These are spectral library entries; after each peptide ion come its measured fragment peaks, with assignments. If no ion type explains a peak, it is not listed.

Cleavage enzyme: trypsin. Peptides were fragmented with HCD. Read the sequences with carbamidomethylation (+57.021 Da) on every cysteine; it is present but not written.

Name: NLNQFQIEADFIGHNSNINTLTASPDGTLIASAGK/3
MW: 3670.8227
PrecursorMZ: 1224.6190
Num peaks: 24
200.139 41 a2
228.134 41 b2
243.109 27 int(NQ)
275.171 9 y3
342.177 9 b3
362.203 18 y4
390.176 11 int(NQF)
433.243 38 y5
453.212 11 b4-NH3
470.232 26 b4
546.321 15 y6
617.302 20 b5
728.341 15 b6-NH3
745.356 12 b6
817.475 30 y9
841.418 12 b7-NH3
858.444 12 b7
1029.555 100 y11
1116.591 62 y12
1187.625 40 y13
1288.678 51 y14
1401.736 18 y15
1464.248 10 y29^2+
1502.790 12 y16
How sure: 0.99

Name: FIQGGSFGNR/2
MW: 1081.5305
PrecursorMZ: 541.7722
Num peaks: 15
101.071 35 imm. Q
120.081 75 imm. F
158.092 6 y1-NH3
175.119 31 y1
202.082 6 int(GGS)
233.164 91 a2
261.160 17 b2
346.183 22 y3
402.690 48 y8-H2O^2+
493.251 12 y4
637.305 14 y6
694.326 83 y7
804.373 12 y8-H2O
805.357 29 y8-NH3
822.383 100 y8
How sure: 0.99

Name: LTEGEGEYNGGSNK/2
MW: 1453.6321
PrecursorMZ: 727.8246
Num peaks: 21
102.055 25 imm. E
129.102 27 y1-H2O
136.077 18 imm. Y
147.112 20 y1
187.072 37 int(EG)
187.144 71 a2
197.130 52 b2-H2O
215.139 48 b2
231.097 22 int(TE)
326.171 19 b3-H2O
405.206 16 y4
462.230 35 y5
576.273 41 y6
739.343 59 y7
868.375 22 y8
925.402 92 y9
1054.441 23 y10
1111.470 100 y11
1222.488 16 y12-H2O
1240.490 66 y12
1341.560 20 y13
How sure: 0.99